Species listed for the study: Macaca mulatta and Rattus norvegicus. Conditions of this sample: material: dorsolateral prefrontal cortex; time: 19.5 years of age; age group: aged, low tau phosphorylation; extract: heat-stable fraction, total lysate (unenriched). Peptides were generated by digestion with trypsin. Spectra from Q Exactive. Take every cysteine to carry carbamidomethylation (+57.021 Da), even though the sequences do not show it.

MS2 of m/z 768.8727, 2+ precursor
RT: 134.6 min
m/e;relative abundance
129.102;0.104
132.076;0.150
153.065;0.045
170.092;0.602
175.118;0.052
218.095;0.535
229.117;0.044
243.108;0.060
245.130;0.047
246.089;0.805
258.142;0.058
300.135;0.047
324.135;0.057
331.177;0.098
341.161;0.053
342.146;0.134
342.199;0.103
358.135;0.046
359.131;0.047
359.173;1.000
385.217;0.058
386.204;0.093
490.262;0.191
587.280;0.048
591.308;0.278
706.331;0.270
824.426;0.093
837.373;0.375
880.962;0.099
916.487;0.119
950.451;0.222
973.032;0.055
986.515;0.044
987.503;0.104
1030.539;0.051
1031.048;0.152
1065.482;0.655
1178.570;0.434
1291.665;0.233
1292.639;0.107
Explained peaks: {"y1-H2O": 129.102, "a2": 218.095, "internal ID": 229.117, "internal ML": 245.130, "b2": 246.089, "y2-NH3": 258.142, "a3": 331.177, "b3-H2O": 341.161, "b3-NH3": 342.146, "internal LID": 342.199, "b3": 359.173, "y3-H2O": 385.217, "y3-NH3": 386.204, "y4": 490.262, "b5": 587.280, "y5": 591.308, "y6": 706.331, "y7": 837.373, "y8": 950.451, "y9": 1065.482, "y10": 1178.570, "y11": 1291.665}
Top candidate: NMLIDIMDTSQQK (prob. 0.99)
Formula: C63H109N17O23S2
Monoisotopic mass: 1535.7324 Da
Explained intensity: 75%
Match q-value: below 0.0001
Observed mass: 1535.731 Da